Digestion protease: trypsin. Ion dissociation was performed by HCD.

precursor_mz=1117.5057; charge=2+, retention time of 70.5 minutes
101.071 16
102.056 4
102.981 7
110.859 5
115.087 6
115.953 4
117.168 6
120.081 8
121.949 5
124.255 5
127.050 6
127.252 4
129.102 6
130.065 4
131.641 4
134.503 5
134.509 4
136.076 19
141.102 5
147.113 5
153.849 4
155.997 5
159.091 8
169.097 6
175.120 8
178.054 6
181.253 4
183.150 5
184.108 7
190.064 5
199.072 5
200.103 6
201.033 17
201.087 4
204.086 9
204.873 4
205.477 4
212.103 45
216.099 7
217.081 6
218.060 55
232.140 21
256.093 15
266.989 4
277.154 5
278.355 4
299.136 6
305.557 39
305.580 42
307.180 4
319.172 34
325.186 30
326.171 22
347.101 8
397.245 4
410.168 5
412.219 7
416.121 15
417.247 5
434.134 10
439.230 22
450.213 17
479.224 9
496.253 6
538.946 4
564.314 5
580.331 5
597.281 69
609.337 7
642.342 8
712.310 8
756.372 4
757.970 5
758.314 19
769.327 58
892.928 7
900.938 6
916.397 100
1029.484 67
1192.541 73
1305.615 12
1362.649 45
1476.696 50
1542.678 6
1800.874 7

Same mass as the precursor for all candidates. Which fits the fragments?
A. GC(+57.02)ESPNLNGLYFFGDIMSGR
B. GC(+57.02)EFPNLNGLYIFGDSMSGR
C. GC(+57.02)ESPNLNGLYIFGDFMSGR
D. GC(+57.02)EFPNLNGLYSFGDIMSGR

Candidate C, GC(+57.02)ESPNLNGLYIFGDFMSGR.

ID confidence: 0.99
Fragment assignments:
mz,ion
916.397,y8
1192.541,y10
597.281,y5
1029.484,y9
769.327,y7
218.060,b2
1476.696,y13
1362.649,y12
212.103,internal-PN
319.172,y3
325.186,internal-PNL
439.230,internal-PNLN
232.140,y2
136.076,Y immonium
758.314,b7
450.213,y4
416.121,b4-H2O
434.134,b4
712.310,y6
120.081,F immonium
175.120,y1
347.101,b3
1800.874,y16
412.219,internal-SPNL
609.337,internal-PNLNGL
184.108,internal-PN-CO
900.938,y16 2+
217.081,internal-ES
299.136,internal-SPN
496.253,internal-PNLNG
277.154,internal-LY
190.064,a2
199.072,internal-ES-H2O
102.056,E immonium